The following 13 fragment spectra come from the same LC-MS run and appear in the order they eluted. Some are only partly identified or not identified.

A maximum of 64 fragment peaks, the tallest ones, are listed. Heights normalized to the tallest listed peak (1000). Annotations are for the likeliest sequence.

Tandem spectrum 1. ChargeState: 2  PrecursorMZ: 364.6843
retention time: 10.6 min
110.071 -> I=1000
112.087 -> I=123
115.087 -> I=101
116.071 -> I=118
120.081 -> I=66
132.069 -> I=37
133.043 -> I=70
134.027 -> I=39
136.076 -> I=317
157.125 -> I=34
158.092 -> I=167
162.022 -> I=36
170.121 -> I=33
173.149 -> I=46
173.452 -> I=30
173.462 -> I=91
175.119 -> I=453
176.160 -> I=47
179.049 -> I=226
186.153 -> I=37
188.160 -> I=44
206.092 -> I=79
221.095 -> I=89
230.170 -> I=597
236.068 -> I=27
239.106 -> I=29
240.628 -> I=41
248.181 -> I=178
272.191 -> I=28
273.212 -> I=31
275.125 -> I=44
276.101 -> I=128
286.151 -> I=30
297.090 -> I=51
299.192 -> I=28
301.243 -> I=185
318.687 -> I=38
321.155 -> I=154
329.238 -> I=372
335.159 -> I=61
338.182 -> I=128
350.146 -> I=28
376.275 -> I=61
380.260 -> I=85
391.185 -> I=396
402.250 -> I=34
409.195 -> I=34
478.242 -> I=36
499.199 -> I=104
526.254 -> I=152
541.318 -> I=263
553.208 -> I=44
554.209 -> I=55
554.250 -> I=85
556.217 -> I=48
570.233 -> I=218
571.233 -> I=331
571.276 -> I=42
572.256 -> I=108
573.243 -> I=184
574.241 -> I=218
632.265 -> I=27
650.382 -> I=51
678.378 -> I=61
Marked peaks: no assignments
Candidates, best first: no confident match

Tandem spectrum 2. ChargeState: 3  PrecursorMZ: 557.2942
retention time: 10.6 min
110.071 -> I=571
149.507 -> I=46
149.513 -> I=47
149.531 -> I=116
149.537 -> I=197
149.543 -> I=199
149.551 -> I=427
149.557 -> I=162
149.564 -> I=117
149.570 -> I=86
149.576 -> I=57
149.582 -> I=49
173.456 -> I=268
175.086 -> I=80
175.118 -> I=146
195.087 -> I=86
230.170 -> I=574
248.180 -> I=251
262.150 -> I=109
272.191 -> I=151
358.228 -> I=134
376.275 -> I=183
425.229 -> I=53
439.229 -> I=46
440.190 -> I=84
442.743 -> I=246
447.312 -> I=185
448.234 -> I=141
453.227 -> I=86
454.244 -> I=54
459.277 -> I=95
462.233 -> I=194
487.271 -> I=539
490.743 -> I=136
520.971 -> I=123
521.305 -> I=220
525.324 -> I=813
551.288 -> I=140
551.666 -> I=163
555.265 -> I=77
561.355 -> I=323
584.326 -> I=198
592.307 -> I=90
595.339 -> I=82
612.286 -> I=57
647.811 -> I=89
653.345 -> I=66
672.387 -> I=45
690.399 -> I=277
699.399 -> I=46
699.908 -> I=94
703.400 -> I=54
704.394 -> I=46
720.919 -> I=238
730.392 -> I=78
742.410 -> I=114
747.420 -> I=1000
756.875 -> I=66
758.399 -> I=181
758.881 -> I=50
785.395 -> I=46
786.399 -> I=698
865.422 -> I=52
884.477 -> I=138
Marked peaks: no assignments
Candidates, best first: unassigned

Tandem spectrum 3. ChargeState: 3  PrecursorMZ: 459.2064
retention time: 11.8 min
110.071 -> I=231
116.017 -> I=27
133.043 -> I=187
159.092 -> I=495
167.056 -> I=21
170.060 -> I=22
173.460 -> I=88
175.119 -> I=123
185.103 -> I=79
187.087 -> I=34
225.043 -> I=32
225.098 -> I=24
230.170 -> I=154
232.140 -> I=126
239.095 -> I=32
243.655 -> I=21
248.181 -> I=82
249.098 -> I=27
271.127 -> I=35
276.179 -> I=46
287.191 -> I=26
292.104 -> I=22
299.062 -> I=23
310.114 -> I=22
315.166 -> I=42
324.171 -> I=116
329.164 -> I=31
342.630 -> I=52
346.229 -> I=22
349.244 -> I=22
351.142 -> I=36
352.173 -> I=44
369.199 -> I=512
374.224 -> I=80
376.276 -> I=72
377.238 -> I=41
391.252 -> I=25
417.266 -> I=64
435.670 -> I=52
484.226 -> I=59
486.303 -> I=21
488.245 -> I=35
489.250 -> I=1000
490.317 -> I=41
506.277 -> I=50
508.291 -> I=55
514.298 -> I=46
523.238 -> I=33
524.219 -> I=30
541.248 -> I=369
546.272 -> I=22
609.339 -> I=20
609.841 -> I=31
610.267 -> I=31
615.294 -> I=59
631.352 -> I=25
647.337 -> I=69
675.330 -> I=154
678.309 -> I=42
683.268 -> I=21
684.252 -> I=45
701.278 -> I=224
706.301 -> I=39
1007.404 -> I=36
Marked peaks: {"175.119": "y1", "232.140": "y2", "369.199": "y3", "185.103": "y3^2", "484.226": "y4", "541.248": "y5", "271.127": "y5^2", "701.278": "y6", "351.142": "y6^2", "287.191": "b1", "374.224": "b2", "489.250": "b3", "675.330": "b4", "1007.404": "b7", "352.173": "y3-NH3", "523.238": "y5-H2O", "524.219": "y5-NH3", "683.268": "y6-H2O", "684.252": "y6-NH3", "342.630": "y6-NH3^2", "435.670": "y7-NH3^2", "346.229": "a2", "647.337": "a4", "310.114": "int GDH", "110.071": "H immonium", "133.043": "C(cam) immonium", "159.092": "W immonium", "230.170": "cleaved tag"}
Candidates, best first: {"(+229.16)-GSDWC(+57.02)GDHGR": 0.99}
Modifications: a TMT 6/10/11-plex tag on the N-terminus and carbamidomethylation on C5; Intensity explained: 75%; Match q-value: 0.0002; Protein: Lysozyme-like protein 4 (LYZL4, Q96KX0); Stretches of unproven order: none

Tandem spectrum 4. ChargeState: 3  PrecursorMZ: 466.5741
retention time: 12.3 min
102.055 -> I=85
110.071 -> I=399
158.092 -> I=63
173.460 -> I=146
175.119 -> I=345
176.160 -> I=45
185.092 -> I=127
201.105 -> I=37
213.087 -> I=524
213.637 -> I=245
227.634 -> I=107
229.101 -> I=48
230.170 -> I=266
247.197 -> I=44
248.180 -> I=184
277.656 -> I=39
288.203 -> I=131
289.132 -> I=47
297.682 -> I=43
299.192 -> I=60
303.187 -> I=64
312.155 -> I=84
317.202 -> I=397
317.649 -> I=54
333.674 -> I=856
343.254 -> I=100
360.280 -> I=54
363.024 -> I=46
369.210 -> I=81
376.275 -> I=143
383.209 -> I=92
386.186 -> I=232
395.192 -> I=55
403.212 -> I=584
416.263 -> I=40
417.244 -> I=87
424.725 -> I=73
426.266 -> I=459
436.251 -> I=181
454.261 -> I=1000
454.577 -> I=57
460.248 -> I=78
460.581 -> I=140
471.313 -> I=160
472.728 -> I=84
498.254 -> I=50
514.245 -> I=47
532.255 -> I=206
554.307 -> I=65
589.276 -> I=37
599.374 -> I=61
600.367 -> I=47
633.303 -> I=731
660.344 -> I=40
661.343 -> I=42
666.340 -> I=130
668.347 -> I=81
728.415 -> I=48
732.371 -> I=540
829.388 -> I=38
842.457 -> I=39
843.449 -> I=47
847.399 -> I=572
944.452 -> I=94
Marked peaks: {"175.119": "y1", "403.212": "y3", "532.255": "y4", "633.303": "y5", "732.371": "y6", "847.399": "y7", "944.452": "y8", "472.728": "y8^2", "317.202": "b1", "454.261": "b2", "227.634": "b2^2", "666.340": "b4", "333.674": "b4^2", "383.209": "b5^2", "498.254": "b7^2", "158.092": "y1-NH3", "289.132": "y2-NH3", "386.186": "y3-NH3", "514.245": "y4-H2O", "829.388": "y7-H2O", "436.251": "b2-H2O", "424.725": "b6-H2O^2", "426.266": "a2", "185.092": "int PD-CO", "201.105": "int PM-CO", "213.087": "int PD", "229.101": "int PM", "312.155": "int PDV", "102.055": "E immonium", "110.071": "H immonium", "230.170": "cleaved tag"}
Candidates, best first: {"(+229.16)-SHPDVTEPMR": 0.99}
Modifications: a TMT 6/10/11-plex tag on the N-terminus; Intensity explained: 77%; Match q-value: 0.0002; Protein: Ral GTPase-activating protein subunit alpha-2 (RALGAPA2, Q2PPJ7); Stretches of unproven order: P8-M9

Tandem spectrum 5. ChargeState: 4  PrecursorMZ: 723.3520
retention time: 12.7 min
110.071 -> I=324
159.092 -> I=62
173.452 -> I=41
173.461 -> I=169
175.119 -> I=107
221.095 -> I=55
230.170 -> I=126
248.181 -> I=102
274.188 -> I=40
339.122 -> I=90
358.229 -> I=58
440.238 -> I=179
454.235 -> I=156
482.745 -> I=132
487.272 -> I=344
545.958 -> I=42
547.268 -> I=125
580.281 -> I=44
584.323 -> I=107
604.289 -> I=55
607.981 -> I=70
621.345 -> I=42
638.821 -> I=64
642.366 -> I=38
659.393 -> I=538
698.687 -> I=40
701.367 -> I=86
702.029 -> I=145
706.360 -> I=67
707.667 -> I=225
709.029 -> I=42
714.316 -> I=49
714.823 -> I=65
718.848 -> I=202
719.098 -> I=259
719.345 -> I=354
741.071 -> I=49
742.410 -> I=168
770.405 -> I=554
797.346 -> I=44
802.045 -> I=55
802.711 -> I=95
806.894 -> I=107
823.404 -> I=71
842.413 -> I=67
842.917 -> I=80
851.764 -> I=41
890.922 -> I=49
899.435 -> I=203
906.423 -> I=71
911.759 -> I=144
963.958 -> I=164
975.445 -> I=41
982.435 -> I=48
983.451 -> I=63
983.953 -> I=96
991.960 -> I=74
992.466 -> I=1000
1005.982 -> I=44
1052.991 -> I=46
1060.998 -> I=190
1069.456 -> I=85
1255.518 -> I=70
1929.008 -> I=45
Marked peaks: no assignments
Candidates, best first: unassigned

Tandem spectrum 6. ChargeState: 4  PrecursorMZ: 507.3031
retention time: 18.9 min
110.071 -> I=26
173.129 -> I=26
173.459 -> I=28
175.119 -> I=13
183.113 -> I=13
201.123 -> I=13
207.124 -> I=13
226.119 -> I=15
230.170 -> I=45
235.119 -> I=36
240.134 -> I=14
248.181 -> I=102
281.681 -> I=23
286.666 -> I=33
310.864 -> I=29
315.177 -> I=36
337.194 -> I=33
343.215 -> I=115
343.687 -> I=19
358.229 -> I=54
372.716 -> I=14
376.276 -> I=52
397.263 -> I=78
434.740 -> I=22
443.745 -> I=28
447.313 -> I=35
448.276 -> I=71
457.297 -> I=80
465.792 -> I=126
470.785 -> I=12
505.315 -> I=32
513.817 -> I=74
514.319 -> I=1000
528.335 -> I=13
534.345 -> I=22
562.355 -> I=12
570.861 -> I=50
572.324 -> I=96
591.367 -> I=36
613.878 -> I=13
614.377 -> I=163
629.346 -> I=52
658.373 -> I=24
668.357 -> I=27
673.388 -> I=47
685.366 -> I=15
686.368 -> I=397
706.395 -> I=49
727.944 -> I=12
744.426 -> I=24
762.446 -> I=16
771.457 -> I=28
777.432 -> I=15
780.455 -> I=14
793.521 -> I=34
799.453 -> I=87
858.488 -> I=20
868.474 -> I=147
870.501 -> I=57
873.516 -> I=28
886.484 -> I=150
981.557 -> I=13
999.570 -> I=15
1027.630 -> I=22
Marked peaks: no assignments
Candidates, best first: unknown

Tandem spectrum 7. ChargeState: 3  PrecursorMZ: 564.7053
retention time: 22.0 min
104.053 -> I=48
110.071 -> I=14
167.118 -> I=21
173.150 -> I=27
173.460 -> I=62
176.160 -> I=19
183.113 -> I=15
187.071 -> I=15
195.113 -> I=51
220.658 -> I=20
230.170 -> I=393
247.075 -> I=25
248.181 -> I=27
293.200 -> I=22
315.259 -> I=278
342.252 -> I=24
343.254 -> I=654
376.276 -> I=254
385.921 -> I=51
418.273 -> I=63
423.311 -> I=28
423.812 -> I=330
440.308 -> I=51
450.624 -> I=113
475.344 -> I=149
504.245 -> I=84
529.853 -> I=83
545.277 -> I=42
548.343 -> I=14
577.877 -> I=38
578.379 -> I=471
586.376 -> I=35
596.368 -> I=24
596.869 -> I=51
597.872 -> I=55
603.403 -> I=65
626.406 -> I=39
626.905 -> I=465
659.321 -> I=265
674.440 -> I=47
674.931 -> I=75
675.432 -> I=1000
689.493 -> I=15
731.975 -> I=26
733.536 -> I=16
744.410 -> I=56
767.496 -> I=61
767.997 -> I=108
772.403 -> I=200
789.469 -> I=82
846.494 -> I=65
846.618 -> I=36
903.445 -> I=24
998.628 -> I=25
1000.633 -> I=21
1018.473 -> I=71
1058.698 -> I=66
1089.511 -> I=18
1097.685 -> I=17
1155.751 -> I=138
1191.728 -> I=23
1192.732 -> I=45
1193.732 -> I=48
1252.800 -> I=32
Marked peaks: {"376.276": "y1", "733.536": "y2", "846.618": "y3", "423.812": "y3^2", "1058.698": "y5", "529.853": "y5^2", "1155.751": "y6", "578.379": "y6^2", "385.921": "y6^3", "1252.800": "y7", "626.905": "y7^2", "418.273": "y7^3", "675.432": "y8^2", "450.624": "y8^3", "343.254": "b1", "440.308": "b2", "846.494": "b6", "315.259": "a1", "167.118": "int PP-CO", "195.113": "int PP", "504.245": "int PPPPD", "586.376": "int DIK(+229.16)", "230.170": "cleaved tag"}
Candidates, best first: {"(+229.16)-LPPPPDIK(+229.16)K(+229.16)": 0.99}
Modifications: a TMT 6/10/11-plex tag on the N-terminus, a TMT 6/10/11-plex tag on K8 and a TMT 6/10/11-plex tag on K9; Intensity explained: 70%; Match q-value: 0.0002; Protein: RNA-binding protein FXR1 (FXR1, P51114); Stretches of unproven order: P5-D6
Likely interfering peptide: (+229.16)-GEENLMDAQVK(+229.16), charge 3, m/z 564.64; its peaks: y2 475.344, b3 545.277, y3 603.403, b4 659.321, y4 674.440, b5 772.403, y5 789.469, b6 903.445, b7 1018.473, b8 1089.511

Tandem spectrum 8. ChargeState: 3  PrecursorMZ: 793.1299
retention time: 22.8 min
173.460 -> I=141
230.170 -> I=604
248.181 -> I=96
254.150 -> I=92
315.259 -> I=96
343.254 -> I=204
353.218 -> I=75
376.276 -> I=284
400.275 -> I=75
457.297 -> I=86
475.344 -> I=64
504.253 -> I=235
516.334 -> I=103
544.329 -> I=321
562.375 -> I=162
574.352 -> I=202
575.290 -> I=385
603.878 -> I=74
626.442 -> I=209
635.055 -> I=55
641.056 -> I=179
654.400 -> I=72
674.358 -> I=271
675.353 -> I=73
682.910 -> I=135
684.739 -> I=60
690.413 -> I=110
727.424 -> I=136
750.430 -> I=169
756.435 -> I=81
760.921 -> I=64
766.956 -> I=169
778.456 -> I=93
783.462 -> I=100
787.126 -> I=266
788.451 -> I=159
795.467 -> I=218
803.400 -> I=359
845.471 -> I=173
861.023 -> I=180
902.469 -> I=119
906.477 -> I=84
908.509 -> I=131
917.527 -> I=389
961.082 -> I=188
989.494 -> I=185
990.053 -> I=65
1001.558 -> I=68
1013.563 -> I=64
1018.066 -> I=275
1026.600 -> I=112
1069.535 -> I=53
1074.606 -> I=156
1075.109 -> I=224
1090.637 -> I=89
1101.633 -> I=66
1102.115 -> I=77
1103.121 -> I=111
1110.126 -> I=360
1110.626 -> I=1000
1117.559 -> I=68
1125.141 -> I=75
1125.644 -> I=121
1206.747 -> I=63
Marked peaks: {"376.276": "y1", "475.344": "y2", "562.375": "y3", "1206.747": "y7", "603.878": "y7^2", "654.400": "y8^2", "682.910": "y9^2", "766.956": "y11^2", "795.467": "y12^2", "917.527": "y14^2", "1018.066": "y17^2", "343.254": "b1", "400.275": "b2", "457.297": "b3", "544.329": "b4", "788.451": "b6", "845.471": "b7", "1013.563": "b9", "908.509": "b15^2", "1001.558": "b17^2", "315.259": "a1", "516.334": "a4", "787.126": "p-H2O^3", "230.170": "cleaved tag"}
Candidates, best first: {"(+229.16)-LGGSPFGPAGTGK(+229.16)TESVK(+229.16)": 0.99}
Modifications: a TMT 6/10/11-plex tag on the N-terminus, a TMT 6/10/11-plex tag on K13 and a TMT 6/10/11-plex tag on K18; Intensity explained: 39%; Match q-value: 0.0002; Protein: Cytoplasmic dynein 1 heavy chain 1 (DYNC1H1, Q14204); Stretches of unproven order: P5-F6, P8-A9, G12-E15

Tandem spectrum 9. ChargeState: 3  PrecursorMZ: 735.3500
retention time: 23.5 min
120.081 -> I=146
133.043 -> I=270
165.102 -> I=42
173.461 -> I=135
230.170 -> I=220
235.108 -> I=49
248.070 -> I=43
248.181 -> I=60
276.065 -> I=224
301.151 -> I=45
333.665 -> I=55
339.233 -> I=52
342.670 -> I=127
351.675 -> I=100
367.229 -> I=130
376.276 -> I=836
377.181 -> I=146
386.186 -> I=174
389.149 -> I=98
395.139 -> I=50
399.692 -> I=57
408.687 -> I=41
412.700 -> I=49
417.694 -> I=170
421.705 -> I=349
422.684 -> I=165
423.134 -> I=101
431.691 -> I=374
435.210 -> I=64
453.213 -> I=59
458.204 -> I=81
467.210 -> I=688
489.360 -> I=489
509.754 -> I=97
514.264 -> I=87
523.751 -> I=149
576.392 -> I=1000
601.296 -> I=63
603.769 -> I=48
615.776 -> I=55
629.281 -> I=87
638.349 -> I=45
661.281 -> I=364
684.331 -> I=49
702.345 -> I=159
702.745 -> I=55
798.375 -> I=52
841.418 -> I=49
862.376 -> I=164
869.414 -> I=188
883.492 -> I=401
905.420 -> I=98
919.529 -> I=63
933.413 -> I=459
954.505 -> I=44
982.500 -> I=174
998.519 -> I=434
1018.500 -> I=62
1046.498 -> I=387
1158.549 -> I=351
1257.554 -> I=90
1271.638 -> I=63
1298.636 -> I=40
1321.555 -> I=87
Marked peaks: {"376.276": "y1", "489.360": "y2", "576.392": "y3", "883.492": "y5", "998.519": "y6", "1158.549": "y7", "1271.638": "y8", "367.229": "b1", "514.264": "b2", "601.296": "b3", "301.151": "b3^2", "702.345": "b4", "351.675": "b4^2", "862.376": "b5", "431.691": "b5^2", "933.413": "b6", "467.210": "b6^2", "1046.498": "b7", "523.751": "b7^2", "603.769": "b8^2", "1321.555": "b9", "661.281": "b9^2", "638.349": "b4-CH4SO", "684.331": "b4-H2O", "342.670": "b4-H2O^2", "798.375": "b5-CH4SO", "422.684": "b5-H2O^2", "869.414": "b6-CH4SO", "458.204": "b6-H2O^2", "982.500": "b7-CH4SO", "1257.554": "b9-CH4SO", "339.233": "a1", "905.420": "a6", "1018.500": "a7", "248.070": "int C(+57.02)S", "276.065": "int C(+57.02)D", "389.149": "int LC(+57.02)D", "395.139": "int FC(+57.02)S", "423.134": "int C(+57.02)DF", "120.081": "F immonium", "133.043": "C(cam) immonium", "230.170": "cleaved tag"}
Candidates, best first: {"(+229.16)-HM(+15.99)STC(+57.02)ALC(+57.02)DFC(+57.02)SLK(+229.16)": 0.99}
Modifications: a TMT 6/10/11-plex tag on the N-terminus, oxidation on M2, carbamidomethylation on C5, carbamidomethylation on C8, carbamidomethylation on C11 and a TMT 6/10/11-plex tag on K14; Intensity explained: 83%; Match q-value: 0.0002; Protein: Acrosin-binding protein (ACRBP, Q8NEB7); Stretches of unproven order: F10-C11

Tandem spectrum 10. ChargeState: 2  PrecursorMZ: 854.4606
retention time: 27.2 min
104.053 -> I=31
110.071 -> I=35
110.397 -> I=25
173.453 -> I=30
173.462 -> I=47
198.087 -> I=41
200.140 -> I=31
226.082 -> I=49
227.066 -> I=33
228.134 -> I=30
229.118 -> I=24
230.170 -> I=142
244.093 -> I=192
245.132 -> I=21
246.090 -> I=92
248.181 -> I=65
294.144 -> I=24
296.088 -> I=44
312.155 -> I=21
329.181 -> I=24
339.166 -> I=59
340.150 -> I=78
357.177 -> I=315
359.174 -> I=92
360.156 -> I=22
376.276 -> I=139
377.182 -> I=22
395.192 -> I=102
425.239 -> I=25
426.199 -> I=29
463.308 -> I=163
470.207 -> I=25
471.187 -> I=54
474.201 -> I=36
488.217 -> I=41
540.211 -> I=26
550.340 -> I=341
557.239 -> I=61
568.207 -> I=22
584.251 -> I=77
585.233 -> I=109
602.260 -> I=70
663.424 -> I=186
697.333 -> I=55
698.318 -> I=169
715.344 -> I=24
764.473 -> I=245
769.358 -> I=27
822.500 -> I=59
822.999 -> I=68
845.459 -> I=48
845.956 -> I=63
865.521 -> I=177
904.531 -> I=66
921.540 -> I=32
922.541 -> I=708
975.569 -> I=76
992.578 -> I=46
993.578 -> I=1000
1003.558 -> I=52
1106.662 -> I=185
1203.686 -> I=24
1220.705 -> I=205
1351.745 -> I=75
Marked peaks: no assignments
Candidates, best first: not identified

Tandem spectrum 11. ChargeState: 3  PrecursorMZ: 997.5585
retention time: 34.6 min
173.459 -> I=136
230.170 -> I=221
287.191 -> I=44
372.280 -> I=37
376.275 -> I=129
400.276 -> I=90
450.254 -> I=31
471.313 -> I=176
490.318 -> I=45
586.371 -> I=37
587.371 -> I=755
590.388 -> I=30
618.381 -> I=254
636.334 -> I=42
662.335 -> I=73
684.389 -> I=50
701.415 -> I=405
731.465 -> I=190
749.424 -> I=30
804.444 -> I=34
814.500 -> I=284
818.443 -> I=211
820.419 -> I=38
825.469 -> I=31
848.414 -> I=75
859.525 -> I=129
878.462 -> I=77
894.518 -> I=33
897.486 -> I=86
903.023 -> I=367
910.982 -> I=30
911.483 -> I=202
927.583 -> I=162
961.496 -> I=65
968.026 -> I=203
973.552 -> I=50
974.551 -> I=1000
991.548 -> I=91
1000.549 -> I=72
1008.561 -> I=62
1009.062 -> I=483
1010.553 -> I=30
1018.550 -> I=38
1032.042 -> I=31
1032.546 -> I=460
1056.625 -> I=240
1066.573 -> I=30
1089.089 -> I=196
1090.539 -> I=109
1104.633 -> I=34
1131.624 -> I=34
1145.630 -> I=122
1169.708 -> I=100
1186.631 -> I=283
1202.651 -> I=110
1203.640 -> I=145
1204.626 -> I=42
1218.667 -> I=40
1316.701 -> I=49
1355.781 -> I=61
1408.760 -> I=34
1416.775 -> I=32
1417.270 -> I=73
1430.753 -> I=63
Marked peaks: no assignments
Candidates, best first: unidentified

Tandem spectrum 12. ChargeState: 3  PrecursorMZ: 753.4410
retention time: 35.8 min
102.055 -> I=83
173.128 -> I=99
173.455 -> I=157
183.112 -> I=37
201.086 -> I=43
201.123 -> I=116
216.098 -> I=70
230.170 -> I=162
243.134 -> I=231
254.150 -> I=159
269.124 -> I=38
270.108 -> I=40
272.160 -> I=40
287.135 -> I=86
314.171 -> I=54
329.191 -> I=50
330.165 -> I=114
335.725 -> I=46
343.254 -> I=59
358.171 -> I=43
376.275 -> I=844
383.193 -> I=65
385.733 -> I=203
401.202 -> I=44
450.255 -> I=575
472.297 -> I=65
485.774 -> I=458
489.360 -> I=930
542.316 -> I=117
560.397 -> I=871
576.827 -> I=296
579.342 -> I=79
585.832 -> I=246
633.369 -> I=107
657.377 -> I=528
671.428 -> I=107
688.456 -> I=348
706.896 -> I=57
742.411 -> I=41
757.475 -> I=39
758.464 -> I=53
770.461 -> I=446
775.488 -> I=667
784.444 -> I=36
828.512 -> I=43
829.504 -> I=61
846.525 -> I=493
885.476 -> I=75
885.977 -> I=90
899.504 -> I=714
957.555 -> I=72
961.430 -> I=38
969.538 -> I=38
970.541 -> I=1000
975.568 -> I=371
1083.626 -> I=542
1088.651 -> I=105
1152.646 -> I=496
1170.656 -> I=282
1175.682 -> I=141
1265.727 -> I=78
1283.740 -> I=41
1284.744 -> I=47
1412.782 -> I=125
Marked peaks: {"376.275": "y1", "489.360": "y2", "560.397": "y3", "688.456": "y4", "775.488": "y5", "846.525": "y6", "975.568": "y7", "1088.651": "y8", "1175.682": "y9", "343.254": "b1", "472.297": "b2", "657.377": "b4", "770.461": "b5", "899.504": "b6", "970.541": "b7", "1083.626": "b8", "1170.656": "b9", "1283.740": "b10", "1412.782": "b11", "671.428": "y4-NH3", "757.475": "y5-H2O", "758.464": "y5-NH3", "828.512": "y6-H2O", "829.504": "y6-NH3", "957.555": "y7-H2O", "579.342": "y9-H2O^2", "1152.646": "b9-H2O", "1265.727": "b10-H2O", "173.128": "int LS-CO", "183.112": "int LS-H2O", "201.086": "int EA", "201.123": "int LS", "216.098": "int SQ", "243.134": "int LE", "254.150": "int ALS-H2O", "269.124": "int ASQ-H2O", "272.160": "int ALS", "287.135": "int ASQ", "314.171": "int LEA", "330.165": "int SLE", "358.171": "int ASQA", "401.202": "int EALS", "102.055": "E immonium", "230.170": "cleaved tag", "1284.744": "b10 iso1"}
Candidates, best first: {"(+229.16)-LEGQLEALSLEASQALK(+229.16)": 0.99}
Modifications: a TMT 6/10/11-plex tag on the N-terminus and a TMT 6/10/11-plex tag on K17; Intensity explained: 80%; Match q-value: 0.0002; Protein: Golgin subfamily A member 3 (GOLGA3, Q08378); Stretches of unproven order: G3-Q4

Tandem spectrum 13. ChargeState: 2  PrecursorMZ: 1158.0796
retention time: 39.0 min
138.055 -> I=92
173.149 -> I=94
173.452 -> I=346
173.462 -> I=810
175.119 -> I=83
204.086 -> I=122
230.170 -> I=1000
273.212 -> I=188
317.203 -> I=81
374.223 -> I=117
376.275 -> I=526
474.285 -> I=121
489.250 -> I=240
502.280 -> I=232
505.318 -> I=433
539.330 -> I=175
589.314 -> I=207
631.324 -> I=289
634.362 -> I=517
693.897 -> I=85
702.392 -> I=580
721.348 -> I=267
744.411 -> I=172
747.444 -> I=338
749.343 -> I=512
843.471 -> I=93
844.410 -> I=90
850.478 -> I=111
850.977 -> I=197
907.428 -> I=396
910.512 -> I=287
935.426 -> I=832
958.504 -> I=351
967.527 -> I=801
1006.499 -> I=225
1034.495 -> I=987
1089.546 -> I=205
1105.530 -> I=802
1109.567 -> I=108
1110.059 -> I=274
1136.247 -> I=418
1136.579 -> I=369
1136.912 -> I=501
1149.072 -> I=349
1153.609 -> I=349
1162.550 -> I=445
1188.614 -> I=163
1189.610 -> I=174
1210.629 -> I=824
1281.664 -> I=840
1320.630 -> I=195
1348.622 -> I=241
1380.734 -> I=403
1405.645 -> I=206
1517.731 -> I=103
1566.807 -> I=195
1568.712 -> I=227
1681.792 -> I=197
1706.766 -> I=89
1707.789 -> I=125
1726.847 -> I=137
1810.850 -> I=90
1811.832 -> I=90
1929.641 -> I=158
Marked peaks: {"376.275": "y1", "505.318": "y2", "634.362": "y3", "747.444": "y4", "910.512": "y5", "967.527": "y6", "1153.609": "y7", "1210.629": "y8", "1281.664": "y9", "1380.734": "y10", "1566.807": "y11", "1726.847": "y12", "374.223": "b2", "502.280": "b3", "589.314": "b4", "749.343": "b5", "935.426": "b6", "1034.495": "b7", "1105.530": "b8", "1162.550": "b9", "1348.622": "b10", "1405.645": "b11", "1568.712": "b12", "1681.792": "b13", "1810.850": "b14", "1136.579": "y7-NH3", "474.285": "a3", "721.348": "a5", "907.428": "a6", "1006.499": "a7", "1320.630": "a10", "1149.072": "p-H2O^2", "230.170": "cleaved tag"}
Candidates, best first: {"(+229.16)-GSQSC(+57.02)WVAGWGYIEEK(+229.16)": 0.99}
Modifications: a TMT 6/10/11-plex tag on the N-terminus, carbamidomethylation on C5 and a TMT 6/10/11-plex tag on K16; Intensity explained: 67%; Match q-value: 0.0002; Protein: Acrosin (ACR, P10323); Stretches of unproven order: G1-S2

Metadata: The sample material stems from Homo sapiens. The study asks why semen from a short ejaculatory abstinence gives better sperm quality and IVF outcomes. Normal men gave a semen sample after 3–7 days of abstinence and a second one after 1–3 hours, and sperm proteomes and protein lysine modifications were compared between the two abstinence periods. The sample: material: sperm from semen; clinical group: normal. Proteins were proteolysed with trypsin. Acquired on Orbitrap Fusion with HCD.